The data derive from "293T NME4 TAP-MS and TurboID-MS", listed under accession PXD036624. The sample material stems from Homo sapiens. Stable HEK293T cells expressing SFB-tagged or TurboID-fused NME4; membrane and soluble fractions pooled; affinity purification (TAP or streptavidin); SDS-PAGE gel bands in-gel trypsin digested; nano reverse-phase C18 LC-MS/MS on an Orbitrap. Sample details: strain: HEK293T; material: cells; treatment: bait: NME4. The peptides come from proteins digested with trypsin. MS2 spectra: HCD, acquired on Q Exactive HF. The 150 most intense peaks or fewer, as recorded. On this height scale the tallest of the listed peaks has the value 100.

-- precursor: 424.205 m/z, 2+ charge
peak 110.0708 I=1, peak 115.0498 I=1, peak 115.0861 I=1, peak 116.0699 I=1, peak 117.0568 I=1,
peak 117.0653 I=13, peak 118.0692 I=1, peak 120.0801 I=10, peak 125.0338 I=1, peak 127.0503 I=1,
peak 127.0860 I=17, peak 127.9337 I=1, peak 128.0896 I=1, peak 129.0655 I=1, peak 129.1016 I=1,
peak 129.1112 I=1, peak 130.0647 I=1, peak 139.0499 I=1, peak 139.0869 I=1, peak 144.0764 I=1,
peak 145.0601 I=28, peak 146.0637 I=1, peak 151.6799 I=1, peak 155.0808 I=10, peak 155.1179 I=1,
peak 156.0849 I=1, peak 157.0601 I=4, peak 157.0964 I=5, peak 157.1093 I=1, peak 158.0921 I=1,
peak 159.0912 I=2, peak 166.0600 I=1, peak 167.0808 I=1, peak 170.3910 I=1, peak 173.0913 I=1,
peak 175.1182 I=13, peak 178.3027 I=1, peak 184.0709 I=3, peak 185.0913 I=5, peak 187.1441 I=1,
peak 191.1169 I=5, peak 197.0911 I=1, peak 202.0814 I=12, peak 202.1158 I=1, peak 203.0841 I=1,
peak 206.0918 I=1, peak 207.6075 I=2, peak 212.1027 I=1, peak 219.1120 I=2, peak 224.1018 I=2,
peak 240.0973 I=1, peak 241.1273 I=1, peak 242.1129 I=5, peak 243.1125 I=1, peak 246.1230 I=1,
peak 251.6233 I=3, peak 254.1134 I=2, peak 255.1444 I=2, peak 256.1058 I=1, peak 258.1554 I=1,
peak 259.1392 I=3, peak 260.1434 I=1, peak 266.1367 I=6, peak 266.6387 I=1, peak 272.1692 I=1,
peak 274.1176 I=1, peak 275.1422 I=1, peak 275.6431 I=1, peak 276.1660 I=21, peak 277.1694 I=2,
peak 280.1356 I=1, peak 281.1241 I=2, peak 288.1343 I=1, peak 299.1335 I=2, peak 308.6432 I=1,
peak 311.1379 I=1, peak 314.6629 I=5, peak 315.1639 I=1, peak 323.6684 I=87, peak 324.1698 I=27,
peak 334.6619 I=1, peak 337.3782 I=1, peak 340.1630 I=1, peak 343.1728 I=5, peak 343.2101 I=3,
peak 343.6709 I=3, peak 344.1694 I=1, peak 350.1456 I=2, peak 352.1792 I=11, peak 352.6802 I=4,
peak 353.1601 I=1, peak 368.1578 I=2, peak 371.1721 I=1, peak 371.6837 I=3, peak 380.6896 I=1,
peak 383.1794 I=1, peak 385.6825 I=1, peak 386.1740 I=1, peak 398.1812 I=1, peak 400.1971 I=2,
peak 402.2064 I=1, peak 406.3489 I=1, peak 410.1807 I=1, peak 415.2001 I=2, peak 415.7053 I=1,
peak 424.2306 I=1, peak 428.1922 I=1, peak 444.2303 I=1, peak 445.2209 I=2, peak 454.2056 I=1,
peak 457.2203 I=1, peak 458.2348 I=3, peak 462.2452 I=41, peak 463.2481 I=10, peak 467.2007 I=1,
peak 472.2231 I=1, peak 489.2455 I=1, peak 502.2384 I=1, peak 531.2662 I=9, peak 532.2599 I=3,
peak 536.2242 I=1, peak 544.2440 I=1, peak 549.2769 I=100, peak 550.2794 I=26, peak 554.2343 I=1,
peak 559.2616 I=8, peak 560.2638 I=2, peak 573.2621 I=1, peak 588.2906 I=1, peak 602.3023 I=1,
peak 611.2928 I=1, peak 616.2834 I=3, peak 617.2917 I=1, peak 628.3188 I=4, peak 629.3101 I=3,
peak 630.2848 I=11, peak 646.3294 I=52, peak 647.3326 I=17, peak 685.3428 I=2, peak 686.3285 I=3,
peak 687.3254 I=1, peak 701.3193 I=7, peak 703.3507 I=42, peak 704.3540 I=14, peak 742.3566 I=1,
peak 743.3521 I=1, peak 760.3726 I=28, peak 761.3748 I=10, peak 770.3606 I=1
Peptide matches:
1. SGGPSWTR (secure)
PTMs: none; Molecular formula: C36H54N12O12; Backbone bonds with an ion: 7 of 7; Protein: Nucleoside diphosphate kinase, mitochondrial (NME4, O00746); Location: 30-37; Precursor neutral mass: 846.395 Da; Specificity: one end was not made by the enzyme
Identified fragments: internal-GG = 115.05; a2 = 117.07; a2 13C = 118.07; b2-H2O = 127.05; internal-GP-CO = 127.09; internal-GP-CO 13C = 128.09; b2 = 145.06; b2 13C = 146.06; internal-GP = 155.08; internal-GP 13C = 156.08; internal-PS-CO = 157.10; y1-H2O = 157.11; y1-NH3 = 158.09; Imm-W = 159.09; internal-PS-H2O = 167.08; y1 = 175.12; b3-H2O = 184.07; internal-PS = 185.09; b3 = 202.08; b3 13C = 203.08; internal-GGP = 212.10; internal-GPS-H2O = 224.10; internal-GPS = 242.11; internal-SW-CO = 246.12; internal-SW-H2O = 256.11; y2-H2O = 258.16; y2-NH3 = 259.14; y2-NH3 13C = 260.14; y4-H2O^2 = 266.14; y4-H2O^2 13C = 266.64; internal-SW = 274.12; y4^2 = 275.14; y4^2 13C = 275.64; y2 = 276.17; y2 13C = 277.17; b4-H2O = 281.12; internal-WT = 288.13; b4 = 299.13; y5-H2O^2 = 314.66; y5-H2O^2 13C = 315.16; y5^2 = 323.67; y5^2 13C = 324.17; y6-H2O^2 = 343.17; y6-H2O^2 13C = 343.67; y6-H2O^2 13C2 = 344.17; y6^2 = 352.18; y6^2 13C = 352.68; internal-PSW-H2O = 353.16; b5-H2O = 368.16; internal-PSW = 371.17; y7-H2O^2 = 371.68; y7^2 = 380.69; prec-H2O^2 = 415.20; prec-H2O^2 13C = 415.71; internal-GPSW = 428.19; y3-H2O = 444.23; y3-NH3 = 445.22; y3 = 462.25; y3 13C = 463.25; y4-H2O = 531.27; y4 = 549.28; y4 13C = 550.28; b6-H2O = 554.23; y5-H2O = 628.32; y5 = 646.33; y5 13C = 647.33; y6-H2O = 685.34; y6-NH3 = 686.33; y6-NH3 13C = 687.33; y6 = 703.35; y6 13C = 704.35; y7-H2O = 742.36; y7-NH3 = 743.35; y7 = 760.37; y7 13C = 761.37